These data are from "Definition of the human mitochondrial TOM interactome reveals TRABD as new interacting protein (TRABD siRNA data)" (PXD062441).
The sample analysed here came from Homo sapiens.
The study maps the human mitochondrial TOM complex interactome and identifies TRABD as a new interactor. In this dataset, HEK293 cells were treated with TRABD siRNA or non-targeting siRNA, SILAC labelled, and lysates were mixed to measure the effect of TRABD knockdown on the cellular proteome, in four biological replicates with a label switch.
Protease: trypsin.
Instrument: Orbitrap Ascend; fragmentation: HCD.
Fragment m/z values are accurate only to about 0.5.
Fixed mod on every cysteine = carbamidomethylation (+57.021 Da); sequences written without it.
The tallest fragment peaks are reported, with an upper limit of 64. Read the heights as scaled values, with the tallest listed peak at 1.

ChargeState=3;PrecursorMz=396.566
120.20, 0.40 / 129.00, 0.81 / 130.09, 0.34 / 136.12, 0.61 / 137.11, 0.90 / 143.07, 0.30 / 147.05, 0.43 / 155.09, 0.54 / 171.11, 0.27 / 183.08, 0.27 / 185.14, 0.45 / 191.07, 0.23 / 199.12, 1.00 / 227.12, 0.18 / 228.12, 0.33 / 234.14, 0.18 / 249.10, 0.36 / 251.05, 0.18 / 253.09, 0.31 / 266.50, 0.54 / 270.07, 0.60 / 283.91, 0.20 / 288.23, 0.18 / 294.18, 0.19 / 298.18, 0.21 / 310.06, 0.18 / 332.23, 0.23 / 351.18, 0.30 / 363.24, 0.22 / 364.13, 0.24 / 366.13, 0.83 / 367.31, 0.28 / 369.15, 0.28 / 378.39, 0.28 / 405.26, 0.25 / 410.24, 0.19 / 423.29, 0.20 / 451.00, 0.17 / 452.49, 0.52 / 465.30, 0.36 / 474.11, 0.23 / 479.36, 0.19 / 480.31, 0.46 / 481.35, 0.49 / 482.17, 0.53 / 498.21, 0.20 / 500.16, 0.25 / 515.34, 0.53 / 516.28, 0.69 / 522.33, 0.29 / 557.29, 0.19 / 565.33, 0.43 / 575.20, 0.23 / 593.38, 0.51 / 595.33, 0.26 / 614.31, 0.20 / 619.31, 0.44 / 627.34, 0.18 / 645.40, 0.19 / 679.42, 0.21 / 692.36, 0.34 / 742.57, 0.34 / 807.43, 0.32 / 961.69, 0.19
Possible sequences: {"LLGGLDHIVDK(+8.01)": "99%"}
Molecular formula: C47[13C]6H90N12[15N]2O16; Monoisotopic mass: 1186.6801 Da; Matched intensity: 26%; Bond coverage: 7 of 10; Source protein: Wings apart-like protein homolog (WAPL, Q7Z5K2); Position in protein: 817-827; Precursor neutral mass: 1186.676 Da
Identified fragments:
  137.11 y1-H2O
  155.09 y1
  199.12 a2
  227.12 b2
  228.12 b5 2+
  270.07 y2
  310.06 y5 2+
  369.15 y3
  410.24 b8 2+
  451.00 b9-H2O 2+
  481.35 y9 2+
  482.17 y4
  619.31 y5